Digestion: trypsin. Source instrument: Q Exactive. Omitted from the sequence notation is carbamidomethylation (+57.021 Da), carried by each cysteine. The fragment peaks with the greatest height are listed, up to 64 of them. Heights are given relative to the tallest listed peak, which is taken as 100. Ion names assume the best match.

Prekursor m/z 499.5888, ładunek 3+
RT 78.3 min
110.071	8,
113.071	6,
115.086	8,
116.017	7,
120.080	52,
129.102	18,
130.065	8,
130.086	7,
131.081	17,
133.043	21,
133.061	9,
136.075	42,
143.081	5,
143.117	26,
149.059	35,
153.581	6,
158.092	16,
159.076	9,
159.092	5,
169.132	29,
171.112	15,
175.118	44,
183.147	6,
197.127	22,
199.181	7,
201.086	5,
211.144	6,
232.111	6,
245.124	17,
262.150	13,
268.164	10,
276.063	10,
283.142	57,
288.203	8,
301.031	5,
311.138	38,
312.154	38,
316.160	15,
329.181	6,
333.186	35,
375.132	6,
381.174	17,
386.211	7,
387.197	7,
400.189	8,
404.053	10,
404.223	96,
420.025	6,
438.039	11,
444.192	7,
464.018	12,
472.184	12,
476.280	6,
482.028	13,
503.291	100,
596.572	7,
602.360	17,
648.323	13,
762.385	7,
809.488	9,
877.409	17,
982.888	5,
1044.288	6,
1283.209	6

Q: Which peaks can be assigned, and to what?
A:
mz,ion
175.118,y1 +R
262.150,y2 +S
333.186,y3 +A
404.223,y4 +A
503.291,y5 +V
602.360,y6 +V
762.385,y7 +C
877.409,y8 +D
311.138,b2 +FY
158.092,y1-NH3
245.124,y2-NH3
316.160,y3-NH3
386.211,y4-H2O
387.197,y4-NH3
283.142,a2
115.086,internal-AA-CO
131.081,internal-AS-CO
143.081,internal-AA
143.117,internal-VA-CO
159.076,internal-AS
169.132,internal-PV-CO
171.112,internal-VA
183.147,internal-LP-CO
197.127,internal-PV
211.144,internal-LP
276.063,internal-DC
312.154,internal-PVD
329.181,internal-VAAS
375.132,internal-VDC
472.184,internal-PVDC
120.080,imm. F
133.043,imm. C(cam)
136.075,imm. Y

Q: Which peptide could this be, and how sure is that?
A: FYLPVDCVVAASR
Confidence: 0.99

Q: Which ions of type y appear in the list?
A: y1, y2, y3, y4, y5, y6, y7 and y8.